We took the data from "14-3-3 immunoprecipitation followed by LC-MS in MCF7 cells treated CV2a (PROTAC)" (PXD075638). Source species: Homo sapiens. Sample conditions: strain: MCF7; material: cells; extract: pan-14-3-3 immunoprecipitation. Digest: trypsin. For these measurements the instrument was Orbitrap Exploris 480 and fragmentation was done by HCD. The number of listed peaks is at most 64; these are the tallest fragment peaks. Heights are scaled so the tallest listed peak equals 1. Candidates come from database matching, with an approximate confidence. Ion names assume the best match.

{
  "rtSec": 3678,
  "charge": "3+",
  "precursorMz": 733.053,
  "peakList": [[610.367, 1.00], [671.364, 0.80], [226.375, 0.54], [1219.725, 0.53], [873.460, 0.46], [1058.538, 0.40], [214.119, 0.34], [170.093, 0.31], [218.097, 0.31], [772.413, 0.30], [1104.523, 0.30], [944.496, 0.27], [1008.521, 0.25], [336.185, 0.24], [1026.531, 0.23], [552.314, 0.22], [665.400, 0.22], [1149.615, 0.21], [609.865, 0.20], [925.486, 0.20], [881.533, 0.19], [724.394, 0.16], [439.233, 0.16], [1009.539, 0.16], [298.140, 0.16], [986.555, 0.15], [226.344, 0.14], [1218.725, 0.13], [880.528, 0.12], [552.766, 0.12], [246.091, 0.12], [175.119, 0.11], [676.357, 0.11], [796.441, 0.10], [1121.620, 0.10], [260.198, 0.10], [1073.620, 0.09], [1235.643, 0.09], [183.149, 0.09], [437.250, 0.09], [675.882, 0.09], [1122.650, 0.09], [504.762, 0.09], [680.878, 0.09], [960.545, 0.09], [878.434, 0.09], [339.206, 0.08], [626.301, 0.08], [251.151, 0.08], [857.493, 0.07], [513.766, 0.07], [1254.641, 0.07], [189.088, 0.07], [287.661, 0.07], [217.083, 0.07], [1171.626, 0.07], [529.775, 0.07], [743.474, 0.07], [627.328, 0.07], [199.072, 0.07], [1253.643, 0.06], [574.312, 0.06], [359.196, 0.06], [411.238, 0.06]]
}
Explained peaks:
| m/z | ion |
|---|---|
| 175.119 | y1 +R |
| 437.250 | y3 +YV |
| 574.312 | y4 +H |
| 287.661 | y4(2+) |
| 671.364 | y5 +P |
| 336.185 | y5(2+) |
| 772.413 | y6 +T |
| 873.460 | y7 +T |
| 944.496 | y8 +A |
| 1058.538 | y9 +N |
| 529.775 | y9(2+) |
| 1171.626 | y10 +L |
| 189.088 | b2 +TS |
| 439.233 | b4 +LH |
| 552.314 | b5 +L |
| 665.400 | b6 +L |
| 796.441 | b7 +M |
| 925.486 | b8 +E |
| 1026.531 | b9 +T |
| 513.766 | b9(2+) |
| 627.328 | b11(2+) +LN |
| 1008.521 | b9-H2O |
| 504.762 | b9-H2O(2+) |
| 1235.643 | b11-H2O |
| 411.238 | a4 |
| 251.151 | int LH |
Ranked matches:
  TSLHLLMETLNATTPHYVR, firm
Modifications: none; Molecular formula: C97H157N27O29S; Monoisotopic mass: 2196.1361 Da; Bonds covered: 15 of 18; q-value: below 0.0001; Observed mass: 2196.137 Da; Order not fixed by the main ion series: T1-S2, L3-H4, Y17-V18